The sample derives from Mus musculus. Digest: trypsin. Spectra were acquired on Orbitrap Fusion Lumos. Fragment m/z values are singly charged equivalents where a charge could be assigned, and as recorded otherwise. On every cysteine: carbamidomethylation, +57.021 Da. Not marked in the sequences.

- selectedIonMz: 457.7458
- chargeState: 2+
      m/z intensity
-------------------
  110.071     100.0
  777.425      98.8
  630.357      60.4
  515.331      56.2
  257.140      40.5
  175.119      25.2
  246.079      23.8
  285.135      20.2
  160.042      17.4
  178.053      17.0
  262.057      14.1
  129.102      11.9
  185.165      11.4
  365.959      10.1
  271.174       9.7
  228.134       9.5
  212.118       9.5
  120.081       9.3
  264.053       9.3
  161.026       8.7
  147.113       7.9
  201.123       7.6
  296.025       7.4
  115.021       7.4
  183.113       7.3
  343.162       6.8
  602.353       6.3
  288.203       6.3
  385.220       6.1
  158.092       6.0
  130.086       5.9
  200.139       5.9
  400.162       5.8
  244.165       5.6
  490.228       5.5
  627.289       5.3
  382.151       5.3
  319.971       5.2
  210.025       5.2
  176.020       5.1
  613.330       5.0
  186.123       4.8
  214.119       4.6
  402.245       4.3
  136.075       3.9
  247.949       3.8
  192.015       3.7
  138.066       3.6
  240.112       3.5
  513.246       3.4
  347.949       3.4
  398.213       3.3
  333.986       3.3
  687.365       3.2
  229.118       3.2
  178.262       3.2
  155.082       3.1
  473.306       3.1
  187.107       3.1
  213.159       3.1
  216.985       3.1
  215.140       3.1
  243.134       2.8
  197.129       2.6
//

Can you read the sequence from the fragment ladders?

Precursor: m/z 457.7458; charge: 2+; neutral mass: 913.477 Da.

y ions: C-terminus first, starting mass water plus a proton (19.018):
y1 175.119: +156.101 = R
y2 288.203: +113.084 = L/I
y3 402.245: +114.042 = N
y4 515.331: +113.086 = L/I
y5 630.357: +115.026 = D
y6 777.425: +147.068 = F
Difference between MH+ and the last y ion: 137.06 = H

Series: b; read from: N-terminus; start: a proton (1.007):
b2 285.135: +284.128 = tentatively F + H, order unknown
b3 400.162: +115.027 = D
b4 513.246: +113.084 = L/I
b5 627.289: +114.043 = N
Interval from the last b ion to the full peptide (MH+ less H2O): 269.18 = tentatively L/I + R, order unknown

The peptide in the match is HFDLNLR, at 913.477 Da by calculation. The steps do not tell L from I, so the letters chosen there are not shown by the ladders.

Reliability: secure
Peaks accounted for: y1 (175.119); y2 (288.203); y3 (402.245); y4 (515.331); y5 (630.357); y6 (777.425); b2 (285.135); b3 (400.162); b4 (513.246); b5 (627.289); y1-NH3 (158.092); y2-NH3 (271.174); y3-NH3 (385.220); y5-NH3 (613.330); b3-H2O (382.151); a2 (257.140); int. LN-CO (200.139); int. DL-CO (201.123); int. LN (228.134); int. DL (229.118); int. DLN (343.162); int. FDLN (490.228); imm(H) (110.071); imm(F) (120.081)